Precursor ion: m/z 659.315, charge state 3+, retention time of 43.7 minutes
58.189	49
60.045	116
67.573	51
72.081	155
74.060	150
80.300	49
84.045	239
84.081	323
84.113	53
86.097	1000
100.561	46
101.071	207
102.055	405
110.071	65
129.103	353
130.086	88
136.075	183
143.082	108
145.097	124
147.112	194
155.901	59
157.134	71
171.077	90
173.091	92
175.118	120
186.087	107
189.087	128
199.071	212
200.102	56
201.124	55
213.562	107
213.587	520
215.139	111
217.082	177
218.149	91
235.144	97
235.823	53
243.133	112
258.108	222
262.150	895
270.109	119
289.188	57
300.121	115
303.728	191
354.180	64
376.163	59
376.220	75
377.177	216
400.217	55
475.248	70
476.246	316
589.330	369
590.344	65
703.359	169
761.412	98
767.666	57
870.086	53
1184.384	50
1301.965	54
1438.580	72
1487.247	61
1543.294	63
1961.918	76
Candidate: LEYHQAQESETALVDSR
P(correct): 0.90
Mods: none
Elemental formula: C83H130N24O32
Calculated mass: 1974.9283 Da
Intensity explained: 48%
Backbone bonds with an ion: 7 of 16
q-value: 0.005
Taxon: Fructobacillus tropaeoli
Residues the ladder does not order: L1-E2, Y3-E10, T11-A12
Matched peaks: 60.045 = immonium S; 72.081 = immonium V; 74.060 = immonium T; 84.045 = immonium E-H2O; 86.097 = immonium L/I; 101.071 = immonium Q; 102.055 = immonium E; 110.071 = immonium H; 136.075 = immonium Y; 175.118 = y1; 215.139 = a2; 243.133 = b2; 262.150 = y2; 377.177 = y3; 476.246 = y4; 589.330 = y5; 761.412 = y7

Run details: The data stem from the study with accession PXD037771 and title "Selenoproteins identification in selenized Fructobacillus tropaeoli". The sample was sourced from Fructobacillus tropaeoli. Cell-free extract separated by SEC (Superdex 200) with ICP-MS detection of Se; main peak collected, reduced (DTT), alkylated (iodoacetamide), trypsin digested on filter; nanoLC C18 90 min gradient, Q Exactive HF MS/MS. The sample: strain: CRL 2034; material: cell-free extract; medium: MRSf; time: 24 h growth; extract: size-exclusion chromatography selenium peak fraction, trypsin digest. The sample was digested using trypsin. Peptides were fragmented with HCD and the spectra were recorded on Q Exactive HF.